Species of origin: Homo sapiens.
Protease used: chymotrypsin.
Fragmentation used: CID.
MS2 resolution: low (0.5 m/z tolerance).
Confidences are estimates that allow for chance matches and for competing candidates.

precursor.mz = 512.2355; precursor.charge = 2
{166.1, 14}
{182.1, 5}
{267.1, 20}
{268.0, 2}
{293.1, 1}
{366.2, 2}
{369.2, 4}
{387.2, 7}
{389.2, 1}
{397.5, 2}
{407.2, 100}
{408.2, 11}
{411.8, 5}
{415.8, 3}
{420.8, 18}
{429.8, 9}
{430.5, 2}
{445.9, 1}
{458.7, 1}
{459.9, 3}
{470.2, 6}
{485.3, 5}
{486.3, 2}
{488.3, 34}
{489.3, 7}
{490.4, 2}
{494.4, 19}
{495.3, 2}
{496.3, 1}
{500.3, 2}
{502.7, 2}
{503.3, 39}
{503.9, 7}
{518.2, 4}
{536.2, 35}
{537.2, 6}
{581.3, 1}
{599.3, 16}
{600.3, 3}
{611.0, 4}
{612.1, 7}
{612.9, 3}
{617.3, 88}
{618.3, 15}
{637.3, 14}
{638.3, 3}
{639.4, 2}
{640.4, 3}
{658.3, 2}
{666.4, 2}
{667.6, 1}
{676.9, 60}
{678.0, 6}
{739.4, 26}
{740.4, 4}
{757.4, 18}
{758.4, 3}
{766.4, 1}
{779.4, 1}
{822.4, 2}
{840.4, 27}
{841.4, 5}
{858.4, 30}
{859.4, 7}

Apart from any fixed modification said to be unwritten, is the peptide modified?
No reportable modification.

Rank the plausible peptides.
GLSETEPGSF (firm)

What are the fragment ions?
ion	m/z
y1	166.1
b4-H2O	369.2
b4	387.2
y4	407.2
y4 isotope	408.2
b5-H2O	470.2
b5	488.3
b5 isotope	489.3
p-H2O 2+	503.3
y5-H2O	518.2
y5	536.2
y5 isotope	537.2
b6-H2O	599.3
b6-H2O isotope	600.3
b6	617.3
b6 isotope	618.3
y6	637.3
y6 isotope	638.3
b9-H2O	840.4
b9-H2O isotope	841.4
b9	858.4
b9 isotope	859.4

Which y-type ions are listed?
y1, y4, y5 and y6.

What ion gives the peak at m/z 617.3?
m/z 617.3, ion b6, the first 6 residues (GLSETE), charge 1+.